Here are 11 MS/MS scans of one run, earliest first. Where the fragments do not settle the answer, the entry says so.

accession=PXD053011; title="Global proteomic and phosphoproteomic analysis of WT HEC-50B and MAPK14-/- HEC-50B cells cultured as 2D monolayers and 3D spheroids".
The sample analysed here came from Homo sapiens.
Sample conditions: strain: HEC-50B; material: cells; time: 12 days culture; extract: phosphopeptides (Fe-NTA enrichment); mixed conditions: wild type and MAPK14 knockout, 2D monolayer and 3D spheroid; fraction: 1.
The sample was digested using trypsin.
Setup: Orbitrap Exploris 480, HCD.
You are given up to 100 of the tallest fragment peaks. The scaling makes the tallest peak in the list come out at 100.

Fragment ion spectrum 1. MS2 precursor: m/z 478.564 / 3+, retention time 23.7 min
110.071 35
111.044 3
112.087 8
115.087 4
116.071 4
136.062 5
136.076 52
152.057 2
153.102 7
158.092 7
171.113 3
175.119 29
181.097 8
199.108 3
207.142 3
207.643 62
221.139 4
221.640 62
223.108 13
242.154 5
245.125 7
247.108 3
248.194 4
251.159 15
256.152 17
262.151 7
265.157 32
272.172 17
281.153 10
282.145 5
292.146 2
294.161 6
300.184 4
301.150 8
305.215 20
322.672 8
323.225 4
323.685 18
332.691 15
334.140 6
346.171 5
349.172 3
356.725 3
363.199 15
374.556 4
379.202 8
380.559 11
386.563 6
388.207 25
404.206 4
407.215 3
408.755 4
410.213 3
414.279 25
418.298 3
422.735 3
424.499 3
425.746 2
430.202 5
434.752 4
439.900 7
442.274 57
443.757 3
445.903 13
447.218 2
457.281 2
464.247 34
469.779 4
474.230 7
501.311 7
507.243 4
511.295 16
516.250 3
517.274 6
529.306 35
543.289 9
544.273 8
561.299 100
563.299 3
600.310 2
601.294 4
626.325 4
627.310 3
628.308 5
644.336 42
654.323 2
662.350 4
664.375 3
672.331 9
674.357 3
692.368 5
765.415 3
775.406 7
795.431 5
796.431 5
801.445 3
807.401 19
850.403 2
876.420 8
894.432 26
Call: [TMTpro]-HSYT[Phospho]PTTSR (99%)
What each peak is: 110.071: Imm-H, 112.087: Imm-R-NH3, 136.076: Imm-Y, 158.092: y1-NH3, 171.113: internal PT-CO, 175.119: y1, 181.097: internal PT-H2O, 199.108: internal PT, 221.640: b1^2, 245.125: y2-NH3, 256.152: b2-H2O^2, 262.151: y2, 265.157: b2^2, 281.153: y5^2, 305.215: cleaved tag, 322.672: y6-H3PO4^2, 346.171: y3-NH3, 363.199: y3, 388.207: b4-H3PO4^2, 404.206: y7-H3PO4^2, 414.279: a1, 442.274: b1, 445.903: prec-H3PO4^3, 447.218: y4-NH3, 464.247: y4, 501.311: a2, 511.295: b2-H2O, 529.306: b2, 543.289: y5-H2O, 544.273: y5-NH3, 561.299: y5, 644.336: y6-H3PO4, 664.375: a3, 674.357: b3-H2O, 692.368: b3, 775.406: b4-H3PO4, 807.401: y7-H3PO4, 894.432: y8-H3PO4

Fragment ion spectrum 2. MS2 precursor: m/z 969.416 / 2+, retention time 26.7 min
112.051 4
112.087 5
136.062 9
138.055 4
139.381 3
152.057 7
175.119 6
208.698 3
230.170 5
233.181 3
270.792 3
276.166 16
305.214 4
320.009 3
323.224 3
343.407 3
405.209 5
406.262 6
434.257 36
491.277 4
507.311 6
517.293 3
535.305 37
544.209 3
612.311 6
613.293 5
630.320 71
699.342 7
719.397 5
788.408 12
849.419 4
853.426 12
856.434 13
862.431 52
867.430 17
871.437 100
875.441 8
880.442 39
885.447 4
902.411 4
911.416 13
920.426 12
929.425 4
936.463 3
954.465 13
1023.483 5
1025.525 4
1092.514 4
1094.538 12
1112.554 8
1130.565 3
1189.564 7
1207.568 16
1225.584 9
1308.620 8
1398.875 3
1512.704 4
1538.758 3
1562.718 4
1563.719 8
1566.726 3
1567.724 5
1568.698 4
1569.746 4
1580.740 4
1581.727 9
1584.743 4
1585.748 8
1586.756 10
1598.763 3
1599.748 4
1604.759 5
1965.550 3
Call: [TMTpro]-ETPSS[Phospho]SPAS[Phospho]PQETR (85%); else [TMTpro]-ETPS[Phospho]SSPAS[Phospho]PQETR (5%); else [TMTpro]-ETPSSS[Phospho]PAS[Phospho]PQETR (5%)
The fragments leave the site open.
What each peak is for the first candidate: 112.087: Imm-R-NH3, 175.119: y1, 276.166: y2, 305.214: cleaved tag, 405.209: y3, 406.262: a1, 434.257: b1, 507.311: a2, 517.293: b2-H2O, 535.305: b2, 612.311: y5-H2O, 613.293: y5-NH3, 630.320: y5, 699.342: y6-H3PO4, 788.408: b5-H3PO4, 867.430: y8-H3PO4, 875.441: b6-H3PO4, 920.426: prec-H3PO4^2, 954.465: y9-H3PO4

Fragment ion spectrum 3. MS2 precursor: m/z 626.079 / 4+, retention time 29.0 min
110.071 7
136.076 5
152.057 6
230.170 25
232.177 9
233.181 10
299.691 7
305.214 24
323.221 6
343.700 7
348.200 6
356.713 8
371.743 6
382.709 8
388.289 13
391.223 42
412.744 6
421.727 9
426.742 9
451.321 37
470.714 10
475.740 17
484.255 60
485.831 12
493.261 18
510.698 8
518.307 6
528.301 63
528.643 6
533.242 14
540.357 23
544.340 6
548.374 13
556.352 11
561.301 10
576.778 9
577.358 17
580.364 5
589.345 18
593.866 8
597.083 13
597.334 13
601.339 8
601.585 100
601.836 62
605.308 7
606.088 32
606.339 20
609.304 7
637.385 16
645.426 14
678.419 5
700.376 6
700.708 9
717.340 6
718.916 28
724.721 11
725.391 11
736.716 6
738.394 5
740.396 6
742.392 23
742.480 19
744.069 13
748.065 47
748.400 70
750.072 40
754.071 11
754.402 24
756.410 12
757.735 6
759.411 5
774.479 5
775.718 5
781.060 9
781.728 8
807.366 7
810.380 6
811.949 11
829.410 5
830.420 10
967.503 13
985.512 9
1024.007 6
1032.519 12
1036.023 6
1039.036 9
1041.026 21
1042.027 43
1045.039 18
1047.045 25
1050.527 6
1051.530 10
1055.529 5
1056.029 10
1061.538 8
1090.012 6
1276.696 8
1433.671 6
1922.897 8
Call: [TMTpro]-HRNS[Phospho]ADYSSESK[TMTpro]K[TMTpro] (99%)
What each peak is: 110.071: Imm-H, 136.076: Imm-Y, 299.691: b2^2, 305.214: cleaved tag, 348.200: b3-NH3^2, 356.713: b3^2, 391.223: b4-H3PO4^2, 426.742: b5-H3PO4^2, 451.321: y1, 484.255: b6-H3PO4^2, 485.831: y3^2, 533.242: b6^2, 580.364: b2-H2O, 593.866: y5^2, 601.585: prec-H3PO4^4, 601.836: prec-H3PO4^4 M+1, 609.304: b8-H3PO4^2, 637.385: y6^2, 717.340: b10-H3PO4^2, 718.916: y7^2, 811.949: y9^2, 967.503: b6-H3PO4, 1433.671: b10-H3PO4

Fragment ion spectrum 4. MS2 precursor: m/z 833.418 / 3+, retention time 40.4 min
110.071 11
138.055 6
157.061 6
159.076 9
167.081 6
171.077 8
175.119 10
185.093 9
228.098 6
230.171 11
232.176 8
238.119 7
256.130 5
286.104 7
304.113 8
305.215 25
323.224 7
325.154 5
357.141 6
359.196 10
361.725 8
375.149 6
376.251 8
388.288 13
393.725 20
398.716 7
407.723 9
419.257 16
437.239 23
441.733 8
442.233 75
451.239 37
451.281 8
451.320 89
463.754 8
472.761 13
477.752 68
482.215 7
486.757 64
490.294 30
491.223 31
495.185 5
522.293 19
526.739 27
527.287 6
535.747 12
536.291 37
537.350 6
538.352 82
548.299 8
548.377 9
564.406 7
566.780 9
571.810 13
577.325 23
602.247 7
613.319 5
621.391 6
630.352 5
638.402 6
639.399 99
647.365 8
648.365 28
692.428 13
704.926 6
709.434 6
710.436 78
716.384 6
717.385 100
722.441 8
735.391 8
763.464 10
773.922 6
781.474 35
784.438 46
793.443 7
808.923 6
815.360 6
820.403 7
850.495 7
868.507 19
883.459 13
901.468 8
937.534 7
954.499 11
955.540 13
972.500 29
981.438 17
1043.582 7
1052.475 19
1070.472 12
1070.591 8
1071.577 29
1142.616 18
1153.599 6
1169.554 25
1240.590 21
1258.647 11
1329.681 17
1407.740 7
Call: [TMTpro]-NASAS[Phospho]PSAVASTDSSAATSK[TMTpro] (99%)
What each peak is: 159.076: internal AS, 167.081: internal PS-H2O, 185.093: internal PS, 238.119: internal PSA-H2O, 256.130: internal PSA, 286.104: internal STD-H2O, 304.113: internal STD, 305.215: cleaved tag, 375.149: internal ASTD, 419.257: b1, 451.320: y1, 490.294: b2, 538.352: y2, 577.325: b3, 621.391: y3-H2O, 630.352: b4-H2O, 639.399: y3, 648.365: b4, 692.428: y4-H2O, 710.436: y4, 717.385: b5-H3PO4, 763.464: y5-H2O, 781.474: y5, 815.360: b5, 850.495: y6-H2O, 868.507: y6, 901.468: b7-H3PO4, 937.534: y7-H2O, 955.540: y7, 972.500: b8-H3PO4, 981.438: b7-H2O, 1052.475: b8-H2O, 1071.577: b9-H3PO4, 1142.616: b10-H3PO4, 1153.599: y9-H2O, 1169.554: b9, 1240.590: b10, 1258.647: y10, 1329.681: y11

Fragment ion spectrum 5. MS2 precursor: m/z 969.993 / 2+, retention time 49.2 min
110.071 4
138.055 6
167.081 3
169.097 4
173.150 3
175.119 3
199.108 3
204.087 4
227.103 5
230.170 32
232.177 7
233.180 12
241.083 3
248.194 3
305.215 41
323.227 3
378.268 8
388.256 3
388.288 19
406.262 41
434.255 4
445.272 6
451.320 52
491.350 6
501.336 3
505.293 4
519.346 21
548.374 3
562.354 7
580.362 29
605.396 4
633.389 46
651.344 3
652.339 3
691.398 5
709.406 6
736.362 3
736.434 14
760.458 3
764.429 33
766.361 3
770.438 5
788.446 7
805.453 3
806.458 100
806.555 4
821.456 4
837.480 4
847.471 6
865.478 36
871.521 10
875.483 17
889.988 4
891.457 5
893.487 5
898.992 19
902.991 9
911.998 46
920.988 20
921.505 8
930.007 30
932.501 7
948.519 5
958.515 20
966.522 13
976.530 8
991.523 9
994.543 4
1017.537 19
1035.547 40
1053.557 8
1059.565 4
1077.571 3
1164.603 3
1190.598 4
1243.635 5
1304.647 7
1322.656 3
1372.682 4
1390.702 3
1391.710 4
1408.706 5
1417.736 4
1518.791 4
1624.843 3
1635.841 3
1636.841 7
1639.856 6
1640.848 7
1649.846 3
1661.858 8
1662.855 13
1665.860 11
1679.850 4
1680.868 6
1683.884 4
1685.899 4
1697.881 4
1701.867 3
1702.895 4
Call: [TMTpro]-TLNMTTS[Phospho]PEEK[TMTpro] (98%)
What each peak is: 199.108: internal PE-CO, 227.103: internal PE, 305.215: cleaved tag, 378.268: a1, 406.262: b1, 451.320: y1, 491.350: a2, 501.336: b2-H2O, 519.346: b2, 562.354: y2-H2O, 580.362: y2, 605.396: a3, 633.389: b3, 691.398: y3-H2O, 709.406: y3, 736.434: a4, 764.429: b4, 788.446: y4-H2O, 806.458: y4, 837.480: a5, 847.471: b5-H2O, 865.478: b5, 875.483: y5-H3PO4, 948.519: b6-H2O, 966.522: b6, 976.530: y6-H3PO4, 1035.547: b7-H3PO4, 1077.571: y7-H3PO4, 1322.656: y9-H3PO4

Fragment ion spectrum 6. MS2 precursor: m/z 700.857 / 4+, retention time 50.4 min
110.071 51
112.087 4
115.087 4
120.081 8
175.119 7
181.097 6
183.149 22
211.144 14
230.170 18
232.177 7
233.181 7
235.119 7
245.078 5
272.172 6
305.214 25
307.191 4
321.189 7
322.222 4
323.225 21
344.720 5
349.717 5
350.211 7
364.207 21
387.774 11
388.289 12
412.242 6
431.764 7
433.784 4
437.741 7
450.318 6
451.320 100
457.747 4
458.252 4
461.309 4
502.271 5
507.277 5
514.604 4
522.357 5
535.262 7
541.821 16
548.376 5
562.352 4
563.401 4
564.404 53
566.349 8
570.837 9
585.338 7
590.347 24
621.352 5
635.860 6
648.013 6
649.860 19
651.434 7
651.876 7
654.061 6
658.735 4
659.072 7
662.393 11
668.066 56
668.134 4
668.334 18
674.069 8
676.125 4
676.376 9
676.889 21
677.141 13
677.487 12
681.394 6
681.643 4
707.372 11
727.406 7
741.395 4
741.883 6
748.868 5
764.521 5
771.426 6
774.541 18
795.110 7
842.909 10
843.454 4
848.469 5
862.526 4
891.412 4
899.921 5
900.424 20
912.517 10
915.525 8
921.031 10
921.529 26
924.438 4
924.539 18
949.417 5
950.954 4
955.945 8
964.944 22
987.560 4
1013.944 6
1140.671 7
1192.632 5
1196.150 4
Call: [TMTpro]-K[TMTpro]ESESEDS[Phospho]SDDEPLIK[TMTpro] (85%); else [TMTpro]-K[TMTpro]ESESEDSS[Phospho]DDEPLIK[TMTpro] (15%)
The fragments leave the site open.
What each peak is for the first candidate: 305.214: cleaved tag, 387.774: y4^2, 433.784: b2^2, 451.320: y1, 541.821: b4^2, 564.404: y2, 585.338: b5^2, 649.860: b6^2, 677.487: y3, 707.372: b7^2, 741.883: b8-H3PO4^2, 774.541: y4, 842.909: b10-H3PO4^2, 900.424: b11-H3PO4^2, 949.417: b11^2, 964.944: b12-H3PO4^2, 1013.944: b12^2

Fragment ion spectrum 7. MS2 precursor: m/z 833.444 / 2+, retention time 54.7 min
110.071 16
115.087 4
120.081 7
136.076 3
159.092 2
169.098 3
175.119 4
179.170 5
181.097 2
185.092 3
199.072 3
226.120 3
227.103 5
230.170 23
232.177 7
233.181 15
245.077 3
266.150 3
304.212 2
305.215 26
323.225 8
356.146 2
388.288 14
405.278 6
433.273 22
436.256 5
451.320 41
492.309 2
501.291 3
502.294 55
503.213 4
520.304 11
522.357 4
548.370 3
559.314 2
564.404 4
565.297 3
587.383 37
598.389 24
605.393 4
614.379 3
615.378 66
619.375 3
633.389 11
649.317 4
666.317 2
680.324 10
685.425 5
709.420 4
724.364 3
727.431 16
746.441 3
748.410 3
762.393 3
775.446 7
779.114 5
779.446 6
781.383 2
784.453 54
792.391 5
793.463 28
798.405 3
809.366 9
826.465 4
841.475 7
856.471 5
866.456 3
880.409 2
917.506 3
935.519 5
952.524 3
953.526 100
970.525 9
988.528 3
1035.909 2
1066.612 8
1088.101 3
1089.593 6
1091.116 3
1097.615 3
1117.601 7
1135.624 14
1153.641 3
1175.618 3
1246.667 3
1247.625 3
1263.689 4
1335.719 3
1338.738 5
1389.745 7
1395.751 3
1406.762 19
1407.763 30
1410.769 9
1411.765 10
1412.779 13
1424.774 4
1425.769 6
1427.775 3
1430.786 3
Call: [TMTpro]-QS[Phospho]IPEEFK[TMTpro] (99%)
What each peak is: 120.081: Imm-F, 227.103: internal PE, 305.215: cleaved tag, 356.146: internal PEE, 405.278: a1, 433.273: b1, 451.320: y1, 502.294: b2-H3PO4, 503.213: internal PEEF, 598.389: y2, 615.378: b3-H3PO4, 709.420: y3-H2O, 727.431: y3, 784.453: prec-H3PO4^2, 792.391: b4-H2O, 841.475: b5-H3PO4, 856.471: y4, 935.519: y5-H2O, 953.526: y5, 970.525: b6-H3PO4, 1066.612: y6, 1135.624: y7-H3PO4

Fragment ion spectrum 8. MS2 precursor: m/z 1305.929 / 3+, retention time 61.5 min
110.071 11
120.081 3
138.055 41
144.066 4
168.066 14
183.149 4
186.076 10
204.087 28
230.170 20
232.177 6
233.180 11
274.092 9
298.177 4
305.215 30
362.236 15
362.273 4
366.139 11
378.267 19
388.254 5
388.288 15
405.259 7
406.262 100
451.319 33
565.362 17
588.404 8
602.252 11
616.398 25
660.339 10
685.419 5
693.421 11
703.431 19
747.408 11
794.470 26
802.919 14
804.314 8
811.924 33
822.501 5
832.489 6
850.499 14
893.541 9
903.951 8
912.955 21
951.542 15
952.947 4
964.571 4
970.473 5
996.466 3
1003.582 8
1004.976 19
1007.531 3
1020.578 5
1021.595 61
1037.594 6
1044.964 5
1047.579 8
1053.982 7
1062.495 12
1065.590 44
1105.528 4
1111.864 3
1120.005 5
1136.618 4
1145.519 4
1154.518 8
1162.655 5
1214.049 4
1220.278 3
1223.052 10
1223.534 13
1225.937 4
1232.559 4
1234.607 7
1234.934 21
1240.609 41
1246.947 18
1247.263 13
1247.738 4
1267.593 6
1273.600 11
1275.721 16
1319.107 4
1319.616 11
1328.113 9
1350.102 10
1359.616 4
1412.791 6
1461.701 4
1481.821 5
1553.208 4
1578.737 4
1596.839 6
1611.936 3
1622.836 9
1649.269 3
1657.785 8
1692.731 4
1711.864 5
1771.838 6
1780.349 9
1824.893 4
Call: [TMTpro]-TPLSFTNPLHS[Phospho]DDS[Phospho]DSDERNSDGAVTQNK[TMTpro] (80%); else [TMTpro]-TPLSFTNPLHS[Phospho]DDSDS[Phospho]DERNSDGAVTQNK[TMTpro] (15%)
The fragments leave the site open.
What each peak is for the first candidate: 110.071: Imm-H, 120.081: Imm-F, 298.177: internal PLS, 305.215: cleaved tag, 378.267: a1, 406.262: b1, 451.319: y1, 565.362: y2, 588.404: a3, 616.398: b3, 660.339: y10-H2O^2, 685.419: b4-H2O, 693.421: y3, 703.431: b4, 747.408: y11^2, 794.470: y4, 802.919: y12-H2O^2, 811.924: y12^2, 822.501: a5, 832.489: b5-H2O, 850.499: b5, 893.541: y5, 903.951: y14-H2O^2, 912.955: y14^2, 951.542: b6, 964.571: y6, 970.473: y15^2, 1003.582: y7-H2O, 1004.976: y16-H3PO4^2, 1021.595: y7, 1037.594: a7, 1044.964: y16-H2O^2, 1047.579: b7-H2O, 1053.982: y16^2, 1062.495: y17-H3PO4^2, 1065.590: b7, 1120.005: y18-H3PO4^2, 1136.618: y8, 1162.655: b8, 1247.738: a9, 1275.721: b9, 1412.791: b10, 1481.821: b11-H3PO4, 1596.839: b12-H3PO4, 1622.836: y12, 1711.864: b13-H3PO4, 1824.893: y14

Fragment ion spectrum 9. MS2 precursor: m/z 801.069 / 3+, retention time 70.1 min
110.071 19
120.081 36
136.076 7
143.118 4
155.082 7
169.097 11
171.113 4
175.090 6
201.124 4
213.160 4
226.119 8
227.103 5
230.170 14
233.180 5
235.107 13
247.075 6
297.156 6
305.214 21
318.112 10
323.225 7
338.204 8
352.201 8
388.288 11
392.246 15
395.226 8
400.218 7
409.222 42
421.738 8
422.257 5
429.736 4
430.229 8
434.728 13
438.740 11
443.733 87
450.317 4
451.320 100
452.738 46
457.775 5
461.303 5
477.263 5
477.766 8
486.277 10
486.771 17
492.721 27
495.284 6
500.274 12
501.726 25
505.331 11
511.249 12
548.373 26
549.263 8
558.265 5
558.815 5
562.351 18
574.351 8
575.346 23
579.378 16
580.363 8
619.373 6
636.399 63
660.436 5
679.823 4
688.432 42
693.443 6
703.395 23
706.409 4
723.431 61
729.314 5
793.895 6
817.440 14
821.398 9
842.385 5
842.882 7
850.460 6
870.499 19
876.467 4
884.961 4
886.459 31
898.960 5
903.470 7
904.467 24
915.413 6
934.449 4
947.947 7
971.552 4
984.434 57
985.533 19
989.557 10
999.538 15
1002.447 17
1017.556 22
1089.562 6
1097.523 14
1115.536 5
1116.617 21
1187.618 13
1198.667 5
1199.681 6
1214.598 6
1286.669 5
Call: [TMTpro]-SIS[Phospho]ENSLVAMDFSGQK[TMTpro] (99%)
What each peak is: 120.081: Imm-F, 143.118: internal VA-CO, 171.113: internal VA, 201.124: internal SL, 213.160: internal LV, 235.107: internal FS, 247.075: internal MD, 305.214: cleaved tag, 318.112: internal AMD, 392.246: b1, 451.320: y1, 505.331: b2, 562.351: y2-NH3, 574.351: b3-H3PO4, 579.378: y2, 619.373: y3-NH3, 636.399: y3, 703.395: b4-H3PO4, 706.409: y4-NH3, 723.431: y4, 817.440: b5-H3PO4, 870.499: y5, 904.467: b6-H3PO4, 915.413: b5, 984.434: b6-H2O, 985.533: y6, 1002.447: b6, 1017.556: b7-H3PO4, 1097.523: b7-H2O, 1115.536: b7, 1116.617: b8-H3PO4, 1214.598: b8, 1286.669: y9

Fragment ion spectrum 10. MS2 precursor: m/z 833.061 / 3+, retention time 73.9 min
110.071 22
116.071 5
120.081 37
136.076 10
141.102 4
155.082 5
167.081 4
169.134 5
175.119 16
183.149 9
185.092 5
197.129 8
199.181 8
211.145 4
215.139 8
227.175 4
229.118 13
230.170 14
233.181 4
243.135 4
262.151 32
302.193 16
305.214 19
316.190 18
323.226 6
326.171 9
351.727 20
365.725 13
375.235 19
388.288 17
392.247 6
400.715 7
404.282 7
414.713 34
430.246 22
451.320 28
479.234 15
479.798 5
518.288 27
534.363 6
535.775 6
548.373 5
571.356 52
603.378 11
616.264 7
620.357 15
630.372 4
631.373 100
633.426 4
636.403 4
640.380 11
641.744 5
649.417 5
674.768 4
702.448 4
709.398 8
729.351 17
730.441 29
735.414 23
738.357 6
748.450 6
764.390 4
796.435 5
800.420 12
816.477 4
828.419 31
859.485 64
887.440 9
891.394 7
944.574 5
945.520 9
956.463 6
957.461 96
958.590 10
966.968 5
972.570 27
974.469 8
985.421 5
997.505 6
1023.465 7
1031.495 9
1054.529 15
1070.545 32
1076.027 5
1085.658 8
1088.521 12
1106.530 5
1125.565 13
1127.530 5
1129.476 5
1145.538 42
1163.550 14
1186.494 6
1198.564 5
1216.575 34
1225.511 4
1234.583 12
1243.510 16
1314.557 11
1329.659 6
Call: [TMTpro]-SGS[Phospho]IVELIAGGGSSC[Carbamidomethyl]S[Phospho]PVLSR (95%)
What each peak is: 169.134: internal PV-CO, 175.119: y1, 197.129: internal PV, 199.181: internal LI-CO, 215.139: internal EL-CO, 227.175: internal LI, 229.118: internal VE, 243.135: internal EL, 262.151: y2, 305.214: cleaved tag, 375.235: y3, 392.247: b1, 518.288: b3-H3PO4, 571.356: y5, 616.264: b3, 631.373: b4-H3PO4, 640.380: y6-H3PO4, 729.351: b4, 730.441: b5-H3PO4, 738.357: y6, 800.420: a5, 828.419: b5, 859.485: b6-H3PO4, 887.440: y8-H3PO4, 957.461: b6, 972.570: b7-H3PO4, 974.469: y9-H3PO4, 985.421: y8, 1031.495: y10-H3PO4, 1070.545: b7, 1085.658: b8-H3PO4, 1088.521: y11-H3PO4, 1129.476: y10, 1145.538: y12-H3PO4, 1186.494: y11, 1216.575: y13-H3PO4, 1225.511: y12-H2O, 1243.510: y12, 1314.557: y13, 1329.659: y14-H3PO4

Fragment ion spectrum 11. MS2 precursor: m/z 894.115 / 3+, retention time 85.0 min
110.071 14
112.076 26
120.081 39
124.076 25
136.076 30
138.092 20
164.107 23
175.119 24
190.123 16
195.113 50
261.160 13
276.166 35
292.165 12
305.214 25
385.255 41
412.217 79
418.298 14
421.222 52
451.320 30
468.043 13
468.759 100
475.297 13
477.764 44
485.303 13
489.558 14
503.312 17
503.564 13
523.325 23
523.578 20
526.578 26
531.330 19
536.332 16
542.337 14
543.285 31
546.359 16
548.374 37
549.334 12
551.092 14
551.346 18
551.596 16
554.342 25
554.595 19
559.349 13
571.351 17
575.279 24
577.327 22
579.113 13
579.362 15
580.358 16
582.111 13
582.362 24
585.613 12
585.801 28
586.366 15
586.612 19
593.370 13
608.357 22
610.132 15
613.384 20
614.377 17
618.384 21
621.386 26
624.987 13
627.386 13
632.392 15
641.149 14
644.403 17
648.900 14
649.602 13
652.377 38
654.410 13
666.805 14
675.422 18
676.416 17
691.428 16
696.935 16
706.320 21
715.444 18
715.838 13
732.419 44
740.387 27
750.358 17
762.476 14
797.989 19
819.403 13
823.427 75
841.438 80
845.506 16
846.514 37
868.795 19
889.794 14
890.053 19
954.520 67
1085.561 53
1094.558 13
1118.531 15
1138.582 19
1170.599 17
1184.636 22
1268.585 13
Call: [TMTpro]-GAGSYTIMVLFADQATPTS[Phospho]PIR (85%)
What each peak is: 120.081: Imm-F, 136.076: Imm-Y, 175.119: y1, 305.214: cleaved tag, 385.255: y3, 549.334: a4, 577.327: b4, 652.377: y6-H3PO4, 740.387: b5, 750.358: y6, 823.427: b6-H2O, 841.438: b6, 954.520: b7, 1085.561: b8, 1138.582: y11-H3PO4, 1184.636: b9